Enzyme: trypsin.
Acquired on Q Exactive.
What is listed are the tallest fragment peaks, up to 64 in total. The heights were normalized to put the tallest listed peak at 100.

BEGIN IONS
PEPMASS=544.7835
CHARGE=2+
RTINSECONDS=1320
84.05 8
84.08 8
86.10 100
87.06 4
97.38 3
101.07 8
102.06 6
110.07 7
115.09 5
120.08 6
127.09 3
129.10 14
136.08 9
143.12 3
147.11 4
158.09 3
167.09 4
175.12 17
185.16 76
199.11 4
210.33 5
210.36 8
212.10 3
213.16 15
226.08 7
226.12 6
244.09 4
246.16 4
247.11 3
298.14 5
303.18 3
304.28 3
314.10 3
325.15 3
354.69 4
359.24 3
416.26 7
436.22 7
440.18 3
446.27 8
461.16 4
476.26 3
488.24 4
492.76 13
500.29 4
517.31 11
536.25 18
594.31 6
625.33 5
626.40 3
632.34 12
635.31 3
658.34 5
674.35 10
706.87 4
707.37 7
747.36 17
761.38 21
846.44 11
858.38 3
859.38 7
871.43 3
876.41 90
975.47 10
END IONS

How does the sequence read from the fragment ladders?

Precursor (2+) at m/z 544.7835: neutral mass 1087.552 Da.

y series, reading in from the C-terminus, initial value water plus a proton (19.018):
y1 175.12: +156.10 = R
y2 303.18: +128.06 = Q
y ion 674.35: +371.17 = an unassigned stretch
y ion 761.38: +87.03 = S
y ion 876.41: +115.03 = D
y ion 975.47: +99.06 = V
From: last y ion; to: whole peptide (MH+); difference: 113.09 = L/I

What the steps support is LVDS<gap 371.17>QR; they leave the rest open. L = Leu or Ile.

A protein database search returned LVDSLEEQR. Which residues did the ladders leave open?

The gap of 371.17 is LEE, calculated 371.169.
The peptide's calculated mass is 1087.551 Da.

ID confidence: 99%
Assignments: {"imm L/I": 86.10, "y7": 876.41, "a2": 185.16, "y6": 761.38, "y1": 175.12, "b2": 213.16, "y5": 674.35, "y8": 975.47, "imm Q": 101.07, "imm E-18": 84.05, "y7-17": 859.38, "imm E": 102.06, "y8^2": 488.24, "y2": 303.18, "y1-17": 158.09, "y7-18": 858.38}